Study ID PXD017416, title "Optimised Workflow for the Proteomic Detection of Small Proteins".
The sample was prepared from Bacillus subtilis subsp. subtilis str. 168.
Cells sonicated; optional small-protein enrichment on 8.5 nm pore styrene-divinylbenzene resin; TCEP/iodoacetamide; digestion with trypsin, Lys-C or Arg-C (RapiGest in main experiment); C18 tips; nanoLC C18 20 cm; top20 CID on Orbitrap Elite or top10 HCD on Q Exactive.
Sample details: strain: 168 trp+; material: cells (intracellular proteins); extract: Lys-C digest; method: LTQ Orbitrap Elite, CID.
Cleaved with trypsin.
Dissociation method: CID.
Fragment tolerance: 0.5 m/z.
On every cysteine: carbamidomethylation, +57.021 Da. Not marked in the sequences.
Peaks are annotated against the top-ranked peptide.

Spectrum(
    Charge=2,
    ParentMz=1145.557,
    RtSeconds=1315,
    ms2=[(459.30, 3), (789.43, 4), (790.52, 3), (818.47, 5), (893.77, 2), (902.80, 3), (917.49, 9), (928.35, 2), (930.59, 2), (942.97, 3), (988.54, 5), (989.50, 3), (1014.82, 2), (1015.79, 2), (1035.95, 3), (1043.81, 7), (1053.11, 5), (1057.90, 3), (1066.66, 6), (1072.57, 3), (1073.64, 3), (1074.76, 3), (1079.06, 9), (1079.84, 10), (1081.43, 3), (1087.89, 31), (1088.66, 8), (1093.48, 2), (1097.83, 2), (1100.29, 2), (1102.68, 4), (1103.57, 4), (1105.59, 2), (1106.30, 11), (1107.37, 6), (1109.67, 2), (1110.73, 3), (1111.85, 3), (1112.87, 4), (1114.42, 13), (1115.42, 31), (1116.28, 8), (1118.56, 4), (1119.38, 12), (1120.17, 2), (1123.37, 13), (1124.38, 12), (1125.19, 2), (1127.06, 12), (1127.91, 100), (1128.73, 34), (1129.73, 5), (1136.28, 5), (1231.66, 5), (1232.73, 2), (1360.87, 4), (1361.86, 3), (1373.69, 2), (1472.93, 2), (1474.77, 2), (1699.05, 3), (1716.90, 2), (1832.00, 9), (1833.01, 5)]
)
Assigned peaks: 459.30 y4; 930.59 y8; 1373.69 y12; 818.47 b7; 917.49 b8 +V; 988.54 b9 +A; 1102.68 b10 +N; 1231.66 b11 +E; 1360.87 b12 +E; 1474.77 b13 +N; 1716.90 b15 +NQ; 1832.00 b16 +D; 989.50 b9 13C; 1232.73 b11 13C; 1361.86 b12 13C; 1833.01 b16 13C
Plausible peptides: {"AAYIRNEVANEENNQDALQK": "probable, 90%"}
Modifications: none; Monoisotopic mass: 2289.0986 Da; Explained intensity: 14%; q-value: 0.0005; Neutral mass: 2289.099 Da; Peptide ends: one end was not made by the enzyme; Order not shown by the fragments: A1-E7, N14-Q15, A17-K20